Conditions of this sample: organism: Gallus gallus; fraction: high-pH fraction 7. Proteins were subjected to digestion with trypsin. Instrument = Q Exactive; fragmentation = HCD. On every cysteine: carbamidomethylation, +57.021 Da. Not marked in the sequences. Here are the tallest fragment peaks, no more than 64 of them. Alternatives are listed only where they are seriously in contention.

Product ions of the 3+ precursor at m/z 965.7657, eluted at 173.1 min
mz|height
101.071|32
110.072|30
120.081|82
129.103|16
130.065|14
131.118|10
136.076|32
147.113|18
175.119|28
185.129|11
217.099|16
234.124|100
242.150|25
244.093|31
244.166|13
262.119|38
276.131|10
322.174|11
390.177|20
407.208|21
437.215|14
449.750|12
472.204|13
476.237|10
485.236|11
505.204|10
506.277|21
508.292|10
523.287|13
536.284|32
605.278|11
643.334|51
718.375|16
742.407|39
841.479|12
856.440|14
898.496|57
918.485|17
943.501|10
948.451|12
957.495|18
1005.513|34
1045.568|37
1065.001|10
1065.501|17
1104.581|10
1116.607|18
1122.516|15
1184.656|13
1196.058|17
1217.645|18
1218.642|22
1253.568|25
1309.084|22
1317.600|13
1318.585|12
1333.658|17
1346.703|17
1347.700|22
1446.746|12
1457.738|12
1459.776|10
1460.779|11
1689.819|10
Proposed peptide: NFQDFDCQEHDIETAFGVVHVTMR
Conf.: very strong, 99%
PTMs: only the fixed ones
Elemental formula: C125H183N35O41S2
Monoisotopic mass: 2894.2752 Da
Error: +0.0 ppm
Backbone bonds with an ion: 18 of 23
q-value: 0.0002
Taxon: Gallus gallus
Measured neutral mass: 2894.275 Da
Order taken from the database: N1-F2, C7-E9, H10-D11, T22-M23
Explained peaks:
m/z 101.071: imm. Q
m/z 110.072: imm. H
m/z 120.081: imm. F
m/z 175.119: y(1)
m/z 234.124: a(2)
m/z 244.093: internal QD
m/z 262.119: b(2)
m/z 322.174: y(5) 2+
m/z 390.177: b(3)
m/z 407.208: y(3)
m/z 449.750: y(8) 2+
m/z 505.204: b(4)
m/z 506.277: y(4)
m/z 523.287: y(9) 2+
m/z 643.334: y(5)
m/z 742.407: y(6)
m/z 841.479: y(7)
m/z 856.440: y(15) 2+
m/z 898.496: y(8)
m/z 1045.568: y(9)
m/z 1065.001: y(18) 2+
m/z 1065.501: y(18) 2+ 13C
m/z 1116.607: y(10)
m/z 1122.516: y(19) 2+
m/z 1196.058: y(20) 2+
m/z 1217.645: y(11)
m/z 1218.642: y(11) 13C
m/z 1253.568: y(21) 2+
m/z 1309.084: y(22)-NH3 2+
m/z 1317.600: y(22) 2+
m/z 1346.703: y(12)
m/z 1347.700: y(12) 13C
m/z 1459.776: y(13)
m/z 1460.779: y(13) 13C